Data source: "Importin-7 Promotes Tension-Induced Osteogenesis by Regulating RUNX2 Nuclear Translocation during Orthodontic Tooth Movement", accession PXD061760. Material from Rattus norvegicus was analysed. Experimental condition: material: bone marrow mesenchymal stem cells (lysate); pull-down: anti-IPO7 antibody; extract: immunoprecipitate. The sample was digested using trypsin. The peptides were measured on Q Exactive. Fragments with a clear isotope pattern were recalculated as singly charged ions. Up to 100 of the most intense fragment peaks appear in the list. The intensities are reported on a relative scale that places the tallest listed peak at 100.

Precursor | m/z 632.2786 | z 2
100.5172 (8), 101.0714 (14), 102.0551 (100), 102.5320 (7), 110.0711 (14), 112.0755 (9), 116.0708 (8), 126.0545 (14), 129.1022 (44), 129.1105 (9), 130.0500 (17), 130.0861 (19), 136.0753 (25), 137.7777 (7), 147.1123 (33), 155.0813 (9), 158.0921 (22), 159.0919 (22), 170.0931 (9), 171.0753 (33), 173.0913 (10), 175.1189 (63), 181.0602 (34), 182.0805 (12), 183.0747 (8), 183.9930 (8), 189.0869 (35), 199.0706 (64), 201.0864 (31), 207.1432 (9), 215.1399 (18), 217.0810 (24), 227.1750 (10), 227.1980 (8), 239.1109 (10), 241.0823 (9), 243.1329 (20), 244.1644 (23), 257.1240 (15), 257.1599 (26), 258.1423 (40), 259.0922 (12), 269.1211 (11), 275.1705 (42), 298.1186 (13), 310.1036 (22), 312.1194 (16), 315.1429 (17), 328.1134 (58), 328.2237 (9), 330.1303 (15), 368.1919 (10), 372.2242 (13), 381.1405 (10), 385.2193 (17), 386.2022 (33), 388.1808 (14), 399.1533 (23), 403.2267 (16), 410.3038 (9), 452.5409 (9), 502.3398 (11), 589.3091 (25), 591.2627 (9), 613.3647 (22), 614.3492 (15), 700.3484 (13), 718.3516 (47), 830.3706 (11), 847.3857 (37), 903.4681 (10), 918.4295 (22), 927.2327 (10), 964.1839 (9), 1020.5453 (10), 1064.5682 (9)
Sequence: ESEAEEWQQK
Probability correct: 0.99
Calculated monoisotopic mass: 1262.5415 Da; Matched intensity: 59%; Residues whose order the peaks leave open: E1-S2
Peak assignments: {"101.07": "immonium Q", "102.06": "a1+", "129.10": "y1-H2O+", "130.09": "y1-NH3+", "147.11": "y1+", "159.09": "immonium W", "173.09": "int. EA-CO", "183.07": "int. EA-H2O", "189.09": "a2+", "199.07": "b2-H2O+", "201.09": "int. EA", "217.08": "b2+", "241.08": "int. EE-H2O", "257.12": "int. QQ", "257.16": "y2-H2O+", "258.14": "y2-NH3+", "259.09": "int. EE", "275.17": "y2+", "312.12": "int. EAE-H2O", "315.14": "int. WQ", "328.11": "b3-H2O+", "330.13": "int. EAE", "385.22": "y3-H2O+", "386.20": "y3-NH3+", "399.15": "b4-H2O+", "403.23": "y3+", "589.31": "y4+", "700.35": "y5-H2O+", "718.35": "y5+", "830.37": "y6-NH3+", "847.39": "y6+", "918.43": "y7+"}